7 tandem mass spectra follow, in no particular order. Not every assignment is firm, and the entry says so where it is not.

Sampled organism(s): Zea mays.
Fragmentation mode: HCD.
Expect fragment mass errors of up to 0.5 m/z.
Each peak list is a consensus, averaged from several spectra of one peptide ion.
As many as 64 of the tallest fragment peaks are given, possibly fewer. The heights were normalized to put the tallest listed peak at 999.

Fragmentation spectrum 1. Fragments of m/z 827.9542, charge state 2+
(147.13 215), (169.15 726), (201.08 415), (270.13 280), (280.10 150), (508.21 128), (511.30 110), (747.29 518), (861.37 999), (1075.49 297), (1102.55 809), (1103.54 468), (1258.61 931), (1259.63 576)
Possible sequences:
1. VTPVGVELLEASGDIR (0.90)
Monoisotopic mass: 1653.8938 Da; Explained intensity: 63%; Order taken from the database: V1-T2, P3-V4, G5-V6, E7-L9, E10-R16
Marked peaks: {"1258.61": "y12", "1102.55": "y10", "1259.63": "y12 iso1", "747.29": "y7", "1103.54": "y10 iso1", "201.08": "b2", "270.13": "a3 or y2-18", "280.10": "b3-18"}

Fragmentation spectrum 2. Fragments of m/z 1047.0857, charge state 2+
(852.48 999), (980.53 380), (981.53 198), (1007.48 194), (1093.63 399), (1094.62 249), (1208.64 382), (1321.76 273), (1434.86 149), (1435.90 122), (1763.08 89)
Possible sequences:
1. YAPPTELLDLQPLPVSALR (0.90)
Monoisotopic mass: 2092.1568 Da; Explained intensity: 92%; Order taken from the database: Y1-E6, P12-R19
Marked peaks: {"852.48": "y8", "1093.63": "y10", "1208.64": "y11", "980.53": "y9", "1321.76": "y12", "1094.62": "y10 iso1", "981.53": "y9 iso1", "1434.86": "y13", "1435.90": "y13 iso1"}

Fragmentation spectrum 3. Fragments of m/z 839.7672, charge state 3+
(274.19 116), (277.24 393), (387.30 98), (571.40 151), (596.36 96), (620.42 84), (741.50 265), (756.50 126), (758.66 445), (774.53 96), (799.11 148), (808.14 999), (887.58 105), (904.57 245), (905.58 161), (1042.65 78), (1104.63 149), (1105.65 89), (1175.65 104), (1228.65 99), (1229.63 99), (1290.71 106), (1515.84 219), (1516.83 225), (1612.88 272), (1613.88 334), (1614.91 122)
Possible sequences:
1. YLELTTALPPEGGASLYGLGEHTK (0.90)
Monoisotopic mass: 2516.2799 Da; Explained intensity: 63%; Order taken from the database: Y1-L2, E3-T5, T6-L8, P10-E11, S15-L16, G18-L19, G20-K24
Marked peaks: {"758.66": "y15^2", "277.24": "b2", "1613.88": "b16", "1612.88": "y16", "741.50": "y7", "904.57": "y8", "1516.83": "y15 iso1", "1515.84": "y15", "571.40": "y5", "1104.63": "y10", "1614.91": "b16 iso1", "887.58": "b8-18", "1175.65": "y11", "1228.65": "b11", "774.53": "b7-18", "1105.65": "y10 iso1", "620.42": "b5"}

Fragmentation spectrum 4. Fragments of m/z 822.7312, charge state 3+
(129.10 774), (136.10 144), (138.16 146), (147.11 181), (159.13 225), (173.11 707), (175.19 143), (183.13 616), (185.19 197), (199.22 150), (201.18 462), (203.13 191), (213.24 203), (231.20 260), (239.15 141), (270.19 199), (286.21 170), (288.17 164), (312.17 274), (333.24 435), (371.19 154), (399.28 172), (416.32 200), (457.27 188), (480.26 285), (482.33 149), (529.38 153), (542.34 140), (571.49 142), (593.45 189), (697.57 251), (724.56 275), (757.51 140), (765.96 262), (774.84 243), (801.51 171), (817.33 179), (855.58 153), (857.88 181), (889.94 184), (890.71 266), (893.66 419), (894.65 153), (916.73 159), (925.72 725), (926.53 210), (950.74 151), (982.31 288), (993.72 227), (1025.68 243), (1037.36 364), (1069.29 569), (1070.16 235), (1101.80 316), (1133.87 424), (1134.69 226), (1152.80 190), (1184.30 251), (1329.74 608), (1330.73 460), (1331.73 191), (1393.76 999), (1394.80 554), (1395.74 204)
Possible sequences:
1. VTESSLAFTHPSTQQQMLM(ox)WK (0.95)
Monoisotopic mass: 2465.1719 Da; Explained intensity: 50%; Order taken from the database: F8-T9, P11-M17
Marked peaks: {"1393.76": "y11", "129.10": "y1-18", "925.72": "y15^2", "173.11": "a2", "183.13": "b2-18", "1069.29": "y18^2", "1394.80": "y11 iso1", "201.18": "b2", "333.24": "y2", "1133.87": "y19^2", "982.31": "y16^2", "480.26": "y3", "312.17": "b3-18", "765.96": "y12^2", "697.57": "y11^2", "1184.30": "y20^2", "1025.68": "y17^2", "159.13": "immonium W", "593.45": "y4", "889.94": "y14^2", "147.11": "y1", "399.28": "b4-18"}

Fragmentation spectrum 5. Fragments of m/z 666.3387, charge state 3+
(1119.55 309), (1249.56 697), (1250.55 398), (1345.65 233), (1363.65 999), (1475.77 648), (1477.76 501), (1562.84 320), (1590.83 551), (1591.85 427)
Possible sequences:
1. YDINEEELRPYFALPK (0.60)
Marked peaks: {"1345.65": "y11-17"}

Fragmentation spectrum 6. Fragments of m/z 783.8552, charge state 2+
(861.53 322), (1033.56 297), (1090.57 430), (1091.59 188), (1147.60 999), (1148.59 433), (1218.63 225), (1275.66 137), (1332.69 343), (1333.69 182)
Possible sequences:
1. YAGGAGGGDELSVEER (0.90)
Monoisotopic mass: 1565.6958 Da; Explained intensity: 100%; Order taken from the database: Y1-A2, G8-D9, E10-R16
Marked peaks: {"1147.60": "y11", "1148.59": "y11 iso1", "1090.57": "y10", "1332.69": "y14", "861.53": "y7", "1033.56": "y9", "1218.63": "y12", "1091.59": "y10 iso1", "1333.69": "y14 iso1", "1275.66": "y13"}

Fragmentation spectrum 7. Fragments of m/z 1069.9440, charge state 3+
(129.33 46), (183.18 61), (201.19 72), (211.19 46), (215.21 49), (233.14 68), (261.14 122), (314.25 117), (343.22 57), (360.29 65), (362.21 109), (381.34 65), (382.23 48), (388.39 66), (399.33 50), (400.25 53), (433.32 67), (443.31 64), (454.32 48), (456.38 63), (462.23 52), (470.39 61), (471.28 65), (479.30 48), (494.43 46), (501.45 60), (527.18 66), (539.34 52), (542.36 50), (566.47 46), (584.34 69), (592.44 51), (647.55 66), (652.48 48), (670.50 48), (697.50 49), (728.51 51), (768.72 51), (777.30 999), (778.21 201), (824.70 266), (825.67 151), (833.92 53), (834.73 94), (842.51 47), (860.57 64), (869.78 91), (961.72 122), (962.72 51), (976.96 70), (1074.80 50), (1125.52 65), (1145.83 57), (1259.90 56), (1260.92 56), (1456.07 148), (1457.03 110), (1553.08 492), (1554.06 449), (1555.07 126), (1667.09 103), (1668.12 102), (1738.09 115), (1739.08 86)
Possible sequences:
1. VTMEVGADGVALITIANPPVNALHPIIIAGLK (0.99)
Monoisotopic mass: 3206.8101 Da; Explained intensity: 65%; Order taken from the database: V1-T2, M3-I13, T14-I15, P19-V20, P25-I27, A29-K32
Marked peaks: {"777.30": "y15^2", "1553.08": "y15", "1554.06": "y15 iso1", "824.70": "y8", "825.67": "y8 iso1", "1456.07": "y14", "961.72": "y9", "314.25": "b3-18", "1738.09": "y17", "1457.03": "y14 iso1", "1667.09": "y16", "1668.12": "y16 iso1", "869.78": "y17^2", "1739.08": "y17 iso1", "201.19": "b2", "976.96": "y19^2", "433.32": "a4", "388.39": "y4", "443.31": "b4-18", "183.18": "b2-18", "501.45": "y5", "1145.83": "y11", "1259.90": "y12", "962.72": "y9 iso1", "728.51": "y14^2", "542.36": "b5-18", "1074.80": "y10", "670.50": "b7-18", "842.51": "b9-18"}